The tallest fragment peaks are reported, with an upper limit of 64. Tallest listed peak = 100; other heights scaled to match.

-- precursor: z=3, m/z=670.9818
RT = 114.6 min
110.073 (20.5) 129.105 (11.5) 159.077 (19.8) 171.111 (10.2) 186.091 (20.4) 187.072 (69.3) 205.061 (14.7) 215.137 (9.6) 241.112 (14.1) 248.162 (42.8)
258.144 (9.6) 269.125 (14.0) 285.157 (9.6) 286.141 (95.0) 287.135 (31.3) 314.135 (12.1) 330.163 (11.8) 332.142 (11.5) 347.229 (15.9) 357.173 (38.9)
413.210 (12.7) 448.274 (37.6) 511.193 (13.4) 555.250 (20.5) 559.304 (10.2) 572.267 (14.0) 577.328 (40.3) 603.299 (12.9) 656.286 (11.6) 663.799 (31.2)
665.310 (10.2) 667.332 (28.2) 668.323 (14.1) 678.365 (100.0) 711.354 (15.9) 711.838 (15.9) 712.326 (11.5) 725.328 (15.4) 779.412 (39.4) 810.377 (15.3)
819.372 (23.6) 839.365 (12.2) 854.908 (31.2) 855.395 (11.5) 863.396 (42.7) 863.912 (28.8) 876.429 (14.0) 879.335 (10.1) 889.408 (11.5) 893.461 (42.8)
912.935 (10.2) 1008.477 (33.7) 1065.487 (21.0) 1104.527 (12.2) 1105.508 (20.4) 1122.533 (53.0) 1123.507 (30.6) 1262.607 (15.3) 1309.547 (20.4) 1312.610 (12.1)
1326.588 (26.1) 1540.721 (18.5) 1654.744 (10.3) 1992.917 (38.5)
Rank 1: DAVANTLGM(ox)GGDNTTETVTK, 0.99
Chemical formula: C80H135N23O35S | Calculated mass: 2009.9212 Da | Cleavages seen: 16 of 19 | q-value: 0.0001 | Neutral mass: 2009.924 Da | Stretches of unproven order: D1-A2, G8-M9, T19-K20
Ion assignments:
ion	m/z
a2	159.077
AV internal	171.111
b2	187.072
TL internal	215.137
y2	248.162
a3	258.144
ANT-H2O internal	269.125
VAN internal	285.157
b3	286.141
ANT internal	287.135
TTE-H2O internal	314.135
TTE internal	332.142
y3	347.229
b4	357.173
y4	448.274
b6-NH3	555.250
y5-H2O	559.304
b6	572.267
y5	577.328
y13²⁺	663.799
parent-NH3³⁺	665.310
b7-H2O	667.332
b7-NH3	668.323
y6	678.365
y14-NH3²⁺	711.838
y7	779.412
y16-NH3²⁺	819.372
y17²⁺	863.396
y8-NH3	876.429
b9	889.408
y8	893.461
y18²⁺	912.935
y9	1008.477
y10	1065.487
y11-H2O	1104.527
y11-NH3	1105.508
y11	1122.533
y13-NH3	1309.547
y13	1326.588
y15	1540.721
y16	1654.744

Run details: Conditions of this sample: organism: Hordeum vulgare; strain: Golden Promise; material: embryo; extract: phosphopeptide enrichment (HAMMOC, titania). The protein sample was treated with trypsin for digestion. The data come from TripleTOF 5600.